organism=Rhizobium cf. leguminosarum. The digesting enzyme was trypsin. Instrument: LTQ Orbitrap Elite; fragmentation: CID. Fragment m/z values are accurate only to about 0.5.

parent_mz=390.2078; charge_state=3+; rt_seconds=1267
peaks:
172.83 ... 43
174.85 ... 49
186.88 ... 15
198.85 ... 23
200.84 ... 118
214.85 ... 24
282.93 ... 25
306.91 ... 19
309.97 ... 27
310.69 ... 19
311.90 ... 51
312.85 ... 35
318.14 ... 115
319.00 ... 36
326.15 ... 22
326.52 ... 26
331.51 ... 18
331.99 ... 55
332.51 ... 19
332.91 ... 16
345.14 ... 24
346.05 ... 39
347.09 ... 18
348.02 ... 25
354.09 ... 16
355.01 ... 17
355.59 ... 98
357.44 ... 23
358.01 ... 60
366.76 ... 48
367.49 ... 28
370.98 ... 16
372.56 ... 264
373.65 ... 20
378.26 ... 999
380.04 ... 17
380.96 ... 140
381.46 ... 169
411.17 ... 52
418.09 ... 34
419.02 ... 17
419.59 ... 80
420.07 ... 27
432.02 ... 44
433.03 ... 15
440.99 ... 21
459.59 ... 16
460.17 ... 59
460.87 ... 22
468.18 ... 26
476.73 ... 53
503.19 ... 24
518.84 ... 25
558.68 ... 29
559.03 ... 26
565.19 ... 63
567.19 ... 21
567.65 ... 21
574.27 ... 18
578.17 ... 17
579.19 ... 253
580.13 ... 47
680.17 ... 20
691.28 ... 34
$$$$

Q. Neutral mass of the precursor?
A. Using (m/z − 1.00728) × 3, the mass is 1167.602 Da.

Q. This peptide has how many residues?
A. A total of 10 residues.

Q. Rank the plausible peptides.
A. {"ESNQHLATLR": "probable, 90%"}

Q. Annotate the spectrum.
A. 579.19 b5-NH3, 318.14 y8^3, 355.59 y6^2 or b6^2, 580.13 b5-NH3 13C

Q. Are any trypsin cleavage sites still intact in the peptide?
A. None.

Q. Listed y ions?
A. y8.

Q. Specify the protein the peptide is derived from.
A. Glutamate--cysteine ligase (A4A59_25495, A0A154IEF3, Rhizobium leguminosarum), residues 116 to 125 (not unique: other genes encoding it, 16).

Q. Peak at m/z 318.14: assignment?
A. m/z 318.14 is identified as y8^3, representing the last 8 residues (NQHLATLR), charge 3+.